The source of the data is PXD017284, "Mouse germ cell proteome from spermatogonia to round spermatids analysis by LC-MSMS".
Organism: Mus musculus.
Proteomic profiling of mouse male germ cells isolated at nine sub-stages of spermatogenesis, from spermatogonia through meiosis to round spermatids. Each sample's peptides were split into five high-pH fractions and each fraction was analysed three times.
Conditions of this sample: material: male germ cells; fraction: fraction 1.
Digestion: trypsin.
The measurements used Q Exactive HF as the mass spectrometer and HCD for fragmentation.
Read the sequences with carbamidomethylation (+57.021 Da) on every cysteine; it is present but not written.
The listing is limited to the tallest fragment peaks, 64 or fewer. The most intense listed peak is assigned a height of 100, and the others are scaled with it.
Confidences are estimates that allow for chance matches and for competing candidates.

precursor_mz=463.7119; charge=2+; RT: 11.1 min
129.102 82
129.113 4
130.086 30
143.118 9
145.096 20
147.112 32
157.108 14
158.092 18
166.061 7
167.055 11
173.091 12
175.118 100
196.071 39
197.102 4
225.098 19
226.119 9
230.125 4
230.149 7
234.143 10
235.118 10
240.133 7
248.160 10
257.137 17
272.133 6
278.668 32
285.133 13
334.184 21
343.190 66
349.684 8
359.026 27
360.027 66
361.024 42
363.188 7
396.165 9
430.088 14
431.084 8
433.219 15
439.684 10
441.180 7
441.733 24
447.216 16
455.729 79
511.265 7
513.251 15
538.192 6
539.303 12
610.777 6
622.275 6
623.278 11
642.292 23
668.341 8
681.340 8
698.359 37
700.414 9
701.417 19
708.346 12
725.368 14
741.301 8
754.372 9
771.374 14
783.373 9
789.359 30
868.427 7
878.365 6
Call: HFEHSNR
Chance of being right: 99%
PTMs: none | Molecular formula: C39H55N15O12 | Theoretical neutral mass: 925.4155 Da | Cleavages seen: 4 of 6 | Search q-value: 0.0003 | Taxon: Mus musculus | Neutral mass: 925.409 Da | Residues the ladder does not order: H4-N6
Peak assignments: 129.113 immonium R; 157.108 y1-H2O; 158.092 y1-NH3; 175.118 y1; 257.137 a2; 272.133 y2-NH3; 285.133 b2; 396.165 b3-H2O; 513.251 y4; 642.292 y5; 789.359 y6